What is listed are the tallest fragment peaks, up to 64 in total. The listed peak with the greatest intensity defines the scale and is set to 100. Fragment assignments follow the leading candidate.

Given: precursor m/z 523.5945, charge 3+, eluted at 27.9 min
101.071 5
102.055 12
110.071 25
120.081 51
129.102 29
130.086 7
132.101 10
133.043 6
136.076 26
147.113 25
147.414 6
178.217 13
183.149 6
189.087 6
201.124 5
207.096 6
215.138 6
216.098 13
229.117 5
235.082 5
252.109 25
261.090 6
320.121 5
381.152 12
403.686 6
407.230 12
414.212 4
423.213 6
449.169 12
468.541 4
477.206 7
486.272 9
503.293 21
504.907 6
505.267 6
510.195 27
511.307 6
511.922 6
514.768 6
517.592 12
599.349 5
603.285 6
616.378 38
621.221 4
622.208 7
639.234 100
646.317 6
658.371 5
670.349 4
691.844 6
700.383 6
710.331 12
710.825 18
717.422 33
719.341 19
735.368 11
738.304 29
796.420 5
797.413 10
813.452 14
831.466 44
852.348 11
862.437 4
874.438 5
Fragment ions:
immonium Q	101.071
immonium E	102.055
immonium H	110.071
y1	132.101
int. EV-CO	201.124
int. TL	215.138
int. NT	216.098
int. EV	229.117
b2-NH3	235.082
b2	252.109
b5++	320.121
b3	381.152
y7-H2O++	407.230
b8++	477.206
y4-NH3	486.272
y4	503.293
b4	510.195
precursor-H2O+++	517.592
y5-NH3	599.349
b10-NH3++	603.285
y5	616.378
b5-H2O	621.221
b5-NH3	622.208
b5	639.234
b12-H2O++	710.331
b12-NH3++	710.825
y6	717.422
b12++	719.341
b6	738.304
y7-H2O	813.452
y7	831.466
b7	852.348
Putative peptide: NHEEEVNTLRSQL [99%]
Mass error: +1.7 ppm
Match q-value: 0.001
Measured neutral mass: 1567.762 Da
Cleavage: one end was not made by the enzyme
Order not fixed by the main ion series: N1-H2, R10-Q12

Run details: Experimental condition: run type: standard; material: synthetic tryptic peptide pool. Acquisition: HCD on Orbitrap Fusion ETD. Material: synthetic peptides.